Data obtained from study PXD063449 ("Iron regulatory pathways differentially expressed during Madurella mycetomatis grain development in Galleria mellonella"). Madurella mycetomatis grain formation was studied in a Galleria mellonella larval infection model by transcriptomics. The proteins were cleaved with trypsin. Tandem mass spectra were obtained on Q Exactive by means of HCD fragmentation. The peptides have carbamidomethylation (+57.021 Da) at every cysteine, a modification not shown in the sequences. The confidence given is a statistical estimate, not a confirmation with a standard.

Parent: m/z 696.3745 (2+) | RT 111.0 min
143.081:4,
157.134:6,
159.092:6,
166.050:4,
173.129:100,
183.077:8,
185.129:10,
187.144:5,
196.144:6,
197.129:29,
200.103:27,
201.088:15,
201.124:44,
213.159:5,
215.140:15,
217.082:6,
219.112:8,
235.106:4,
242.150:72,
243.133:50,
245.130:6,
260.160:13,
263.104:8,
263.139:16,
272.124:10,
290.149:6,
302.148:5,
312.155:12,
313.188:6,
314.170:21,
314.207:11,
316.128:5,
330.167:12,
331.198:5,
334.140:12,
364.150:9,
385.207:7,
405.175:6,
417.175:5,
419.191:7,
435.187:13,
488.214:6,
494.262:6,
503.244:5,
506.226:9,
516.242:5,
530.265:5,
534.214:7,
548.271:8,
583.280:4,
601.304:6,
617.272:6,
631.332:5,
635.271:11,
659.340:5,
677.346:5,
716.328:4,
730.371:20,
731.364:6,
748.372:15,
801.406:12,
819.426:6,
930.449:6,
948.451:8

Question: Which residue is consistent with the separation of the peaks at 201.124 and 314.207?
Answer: Measured gap 113.083 versus residue mass 113.084: a match to leucine or isoleucine (L/I).

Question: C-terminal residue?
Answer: L/I (leucine or isoleucine).

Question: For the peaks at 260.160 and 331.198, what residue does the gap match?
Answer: Observed 71.038, residue mass 71.037, matched to alanine (A).

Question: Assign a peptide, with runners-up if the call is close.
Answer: TVLTDFAAELAQL
Match probability: 99%
Other candidates: none in contention

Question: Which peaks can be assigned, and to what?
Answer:
mz,ion
173.129,a2
201.124,b2
242.150,y2-H2O
243.133,y2-NH3
260.160,y2
272.124,internal AAE
290.149,internal FAA
312.155,internal LTD-H2O
313.188,y3-H2O
314.170,y3-NH3
314.207,b3
330.167,internal LTD
331.198,y3
334.140,internal DFA
364.150,internal TDF
385.207,internal AAEL
405.175,internal DFAA
419.191,internal FAAE
435.187,internal TDFA
659.340,b6-H2O
677.346,b6
730.371,b7-H2O
801.406,b8-H2O
819.426,b8
930.449,b9-H2O

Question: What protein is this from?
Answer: Arginine biosynthesis bifunctional protein ArgJ, mitochondrial (MMYC01_207976, A0A175VVU7), residues 309 to 321.

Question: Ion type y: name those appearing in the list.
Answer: y2 and y3.